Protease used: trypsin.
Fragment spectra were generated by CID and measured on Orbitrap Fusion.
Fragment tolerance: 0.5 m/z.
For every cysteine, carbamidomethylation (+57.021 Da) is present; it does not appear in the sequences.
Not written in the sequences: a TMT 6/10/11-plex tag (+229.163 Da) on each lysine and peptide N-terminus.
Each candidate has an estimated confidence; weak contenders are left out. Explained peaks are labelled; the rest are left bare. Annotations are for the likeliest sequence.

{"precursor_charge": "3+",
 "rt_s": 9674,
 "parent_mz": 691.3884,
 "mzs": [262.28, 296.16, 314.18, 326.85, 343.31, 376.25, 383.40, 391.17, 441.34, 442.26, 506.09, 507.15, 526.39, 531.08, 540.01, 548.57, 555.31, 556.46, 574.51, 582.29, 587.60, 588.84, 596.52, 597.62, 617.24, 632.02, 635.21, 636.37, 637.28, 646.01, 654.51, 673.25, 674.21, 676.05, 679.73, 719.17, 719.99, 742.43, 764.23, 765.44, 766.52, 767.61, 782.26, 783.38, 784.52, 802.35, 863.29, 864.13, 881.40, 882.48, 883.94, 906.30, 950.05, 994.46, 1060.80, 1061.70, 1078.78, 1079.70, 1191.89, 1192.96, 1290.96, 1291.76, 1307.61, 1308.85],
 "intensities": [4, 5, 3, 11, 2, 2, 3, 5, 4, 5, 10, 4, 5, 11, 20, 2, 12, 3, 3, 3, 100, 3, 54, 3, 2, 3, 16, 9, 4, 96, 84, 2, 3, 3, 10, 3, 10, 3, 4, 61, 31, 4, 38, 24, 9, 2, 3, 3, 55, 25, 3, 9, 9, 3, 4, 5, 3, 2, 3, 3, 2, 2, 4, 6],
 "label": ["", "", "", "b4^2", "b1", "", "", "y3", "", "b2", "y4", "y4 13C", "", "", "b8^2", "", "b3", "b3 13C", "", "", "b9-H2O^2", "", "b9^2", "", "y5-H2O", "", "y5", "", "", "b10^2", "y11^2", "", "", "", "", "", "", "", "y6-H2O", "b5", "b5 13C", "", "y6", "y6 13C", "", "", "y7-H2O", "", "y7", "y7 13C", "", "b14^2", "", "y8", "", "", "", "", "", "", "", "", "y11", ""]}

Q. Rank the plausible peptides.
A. LVLPIPDTIVFEDESR (very strong)

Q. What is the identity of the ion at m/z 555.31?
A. The peak at m/z 555.31 belongs to b3, i.e. the first 3 residues (LVL), charge 1+.

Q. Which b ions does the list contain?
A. b1, b2, b3, b4, b5, b8, b9, b10 and b14.